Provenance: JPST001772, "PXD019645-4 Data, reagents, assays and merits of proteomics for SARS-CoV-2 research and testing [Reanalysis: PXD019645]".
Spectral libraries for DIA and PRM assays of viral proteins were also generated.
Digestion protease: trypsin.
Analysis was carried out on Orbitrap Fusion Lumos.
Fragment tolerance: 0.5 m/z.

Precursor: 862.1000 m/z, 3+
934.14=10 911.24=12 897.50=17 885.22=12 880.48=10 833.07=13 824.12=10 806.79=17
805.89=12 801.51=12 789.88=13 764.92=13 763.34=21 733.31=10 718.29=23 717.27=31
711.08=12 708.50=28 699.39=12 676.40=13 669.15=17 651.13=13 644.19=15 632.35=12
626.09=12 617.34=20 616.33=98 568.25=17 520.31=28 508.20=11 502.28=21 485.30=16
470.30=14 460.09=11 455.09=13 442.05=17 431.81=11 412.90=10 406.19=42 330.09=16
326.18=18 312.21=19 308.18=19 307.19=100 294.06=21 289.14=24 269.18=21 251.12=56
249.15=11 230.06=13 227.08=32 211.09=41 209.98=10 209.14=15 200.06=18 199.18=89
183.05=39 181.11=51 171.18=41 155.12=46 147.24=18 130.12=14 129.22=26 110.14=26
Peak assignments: 307.19 y2 +C[Carbamidomethyl]K; 406.19 y3 +V; 616.33 y5 +PL; 717.27 y6 +T; 885.22 y15++; 227.08 b2 +EP; 289.14 y2-H2O; 502.28 y4-NH3; 520.31 b5-H2O; 199.18 a2; 312.21 a3; 699.39 b12++ or y6-H2O; 110.14 imm H; 617.34 y5 13C
Proposed sequence: EPLPTMFSM[Oxidation]LHPLDEITPLVC[Carbamidomethyl]K, 60%; or EPLPTM[Oxidation]FSMLHPLDEITPLVC[Carbamidomethyl]K, 40%
Too few site-determining ions to place the modification firmly.